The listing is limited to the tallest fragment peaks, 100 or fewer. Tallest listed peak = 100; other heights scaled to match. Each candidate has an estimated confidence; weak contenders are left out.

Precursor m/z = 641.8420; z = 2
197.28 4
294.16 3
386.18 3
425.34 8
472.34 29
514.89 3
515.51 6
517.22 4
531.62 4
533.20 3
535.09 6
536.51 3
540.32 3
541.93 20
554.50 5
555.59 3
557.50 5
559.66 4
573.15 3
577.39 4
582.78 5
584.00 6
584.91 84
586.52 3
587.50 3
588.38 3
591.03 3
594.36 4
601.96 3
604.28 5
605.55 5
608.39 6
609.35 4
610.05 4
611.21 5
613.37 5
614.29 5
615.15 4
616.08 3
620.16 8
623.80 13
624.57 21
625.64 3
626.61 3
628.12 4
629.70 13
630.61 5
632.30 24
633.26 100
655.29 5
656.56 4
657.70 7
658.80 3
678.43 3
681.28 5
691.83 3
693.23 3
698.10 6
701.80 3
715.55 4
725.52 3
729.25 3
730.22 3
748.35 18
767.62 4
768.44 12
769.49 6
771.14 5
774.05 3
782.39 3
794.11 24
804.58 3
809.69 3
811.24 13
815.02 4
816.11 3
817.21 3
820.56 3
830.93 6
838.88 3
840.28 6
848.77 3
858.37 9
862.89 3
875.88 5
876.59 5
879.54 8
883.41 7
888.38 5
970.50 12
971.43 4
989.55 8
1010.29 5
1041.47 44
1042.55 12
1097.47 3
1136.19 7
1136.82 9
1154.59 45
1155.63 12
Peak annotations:
294.16: y2
425.34: y3
633.26: p-H2O++
655.29: y5
768.44: y6
769.49: y6 M+1
858.37: b8
883.41: y7
970.50: y8
989.55: b9
1041.47: y9
1042.55: y9 M+1
1154.59: y10
1155.63: y10 M+1
Sequence: KLASDLTEMFK
Estimated confidence: very high, 99%
Alternatives: -
Mods: none
Theoretical neutral mass: 1281.6639 Da
Precursor mass error: +4.3 ppm
Explained intensity: 33%
Backbone bonds with an ion: 8 of 10
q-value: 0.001
Neutral mass: 1281.669 Da

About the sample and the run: The study's record names Bathymodiolus thermophilus and Bathymodiolus azoricus. Recorded for this sample: material: gill tissue. Digest: trypsin. MS2 resolution: low (0.5 m/z tolerance).